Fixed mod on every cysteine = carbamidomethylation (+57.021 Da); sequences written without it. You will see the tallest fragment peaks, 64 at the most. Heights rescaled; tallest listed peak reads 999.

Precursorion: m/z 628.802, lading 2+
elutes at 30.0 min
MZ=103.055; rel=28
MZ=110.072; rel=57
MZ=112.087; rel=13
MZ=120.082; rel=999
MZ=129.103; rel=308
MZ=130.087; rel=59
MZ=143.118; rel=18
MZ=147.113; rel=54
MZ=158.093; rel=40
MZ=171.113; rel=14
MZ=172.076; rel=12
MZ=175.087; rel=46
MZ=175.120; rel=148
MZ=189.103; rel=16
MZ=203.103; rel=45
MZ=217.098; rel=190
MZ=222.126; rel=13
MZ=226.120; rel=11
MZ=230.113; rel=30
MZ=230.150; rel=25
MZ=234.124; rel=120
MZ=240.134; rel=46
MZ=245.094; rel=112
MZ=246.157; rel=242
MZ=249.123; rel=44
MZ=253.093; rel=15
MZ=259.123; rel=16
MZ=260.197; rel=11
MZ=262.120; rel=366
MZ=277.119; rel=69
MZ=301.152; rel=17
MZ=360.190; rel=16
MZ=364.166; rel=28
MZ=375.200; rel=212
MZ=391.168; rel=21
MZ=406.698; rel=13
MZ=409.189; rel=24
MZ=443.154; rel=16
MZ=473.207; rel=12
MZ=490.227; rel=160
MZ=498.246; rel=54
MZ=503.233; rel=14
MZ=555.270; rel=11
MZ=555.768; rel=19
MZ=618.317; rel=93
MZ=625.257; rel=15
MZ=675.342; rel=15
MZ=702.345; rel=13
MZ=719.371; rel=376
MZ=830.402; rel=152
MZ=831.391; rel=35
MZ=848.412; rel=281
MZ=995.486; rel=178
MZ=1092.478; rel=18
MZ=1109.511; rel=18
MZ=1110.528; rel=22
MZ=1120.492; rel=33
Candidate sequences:
1. FNFETKDEAR, 99%
PTMs: none
Molecular formula: C55H81N15O19
Calculated monoisotopic mass: 1255.5833 Da
Backbone bonds with an ion: 9 of 9
Source protein: V-type ATP synthase alpha chain (atpA, A0A0B7GVM1)
Position in protein: 527-536
Neutral mass: 1255.589 Da
Order taken from the database: none
Ions assigned:
| m/z | ion |
|---|---|
| 120.082 | immonium F |
| 719.371 | y6+ |
| 262.120 | b2+ |
| 848.412 | y7+ |
| 246.157 | y2+ |
| 375.200 | y3+ |
| 995.486 | y8+ |
| 490.227 | y4+ |
| 830.402 | y7-H2O+ |
| 175.120 | y1+ |
| 234.124 | a2+ |
| 245.094 | b2-NH3+ |
| 618.317 | y5+ |
| 277.119 | internal FE |
| 498.246 | y8++ |
| 249.123 | internal FE-CO |
| 158.093 | y1-NH3+ |
| 831.391 | y7-NH3+ |
| 230.150 | internal TK |
| 409.189 | b3+ |
| 1109.511 | y9+ |
| 301.152 | y5-NH3++ |
| 360.190 | y6++ |
| 112.087 | immonium R-NH3 |
| 702.345 | y6-NH3+ |
| 473.207 | y4-NH3+ |
| 555.270 | y9++ |

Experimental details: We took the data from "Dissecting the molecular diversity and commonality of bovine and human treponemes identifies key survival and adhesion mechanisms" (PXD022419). Peptides were generated by digestion with trypsin. The mass spectrometer was Q Exactive.